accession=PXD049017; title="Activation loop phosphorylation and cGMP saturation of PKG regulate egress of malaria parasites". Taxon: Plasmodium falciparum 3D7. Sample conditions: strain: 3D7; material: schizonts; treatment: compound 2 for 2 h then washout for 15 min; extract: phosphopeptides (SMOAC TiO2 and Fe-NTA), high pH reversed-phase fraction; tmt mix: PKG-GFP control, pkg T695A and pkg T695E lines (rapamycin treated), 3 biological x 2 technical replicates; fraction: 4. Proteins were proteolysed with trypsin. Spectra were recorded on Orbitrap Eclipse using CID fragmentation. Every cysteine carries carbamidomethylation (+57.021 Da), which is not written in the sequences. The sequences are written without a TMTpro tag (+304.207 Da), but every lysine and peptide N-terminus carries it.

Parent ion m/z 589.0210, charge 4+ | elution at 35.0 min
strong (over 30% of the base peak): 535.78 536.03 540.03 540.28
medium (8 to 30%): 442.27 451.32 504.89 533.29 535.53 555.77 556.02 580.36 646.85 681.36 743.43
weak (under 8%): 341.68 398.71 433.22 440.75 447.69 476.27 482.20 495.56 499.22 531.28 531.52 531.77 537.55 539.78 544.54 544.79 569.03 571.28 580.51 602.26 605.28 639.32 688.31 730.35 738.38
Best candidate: HGS[+79.9663]NNS[+79.9663]NINAHYEK [very strong]
Mods: phosphorylation on S3 and phosphorylation on S6
Chemical formula: C81[13C]14H149N25[15N]4O36P2
Precursor mass error: +0.1 ppm
Bond coverage: 9 of 13
Stretches of unproven order: G2-N5, N7-I8
Fragment ions: y(3) (743.43) | y(2) (580.36) | y(8)++ (646.85) | y(1) (451.32) | b(1) (442.27) | y(9)-H3PO4++ (681.36) | y(6)++ (533.29) | b(10)-H3PO4++ (688.31) | y(4)++ (440.75) | b(5)-H3PO4++ (398.71) | b(5)++ (447.69) | b(11)+++ (537.55) | b(6)-H3PO4++ (482.20) | y(9)++ (730.35) | y(10)-H3PO4++ (738.38) | b(4)-H3PO4++ (341.68) | y(5)++ (476.27)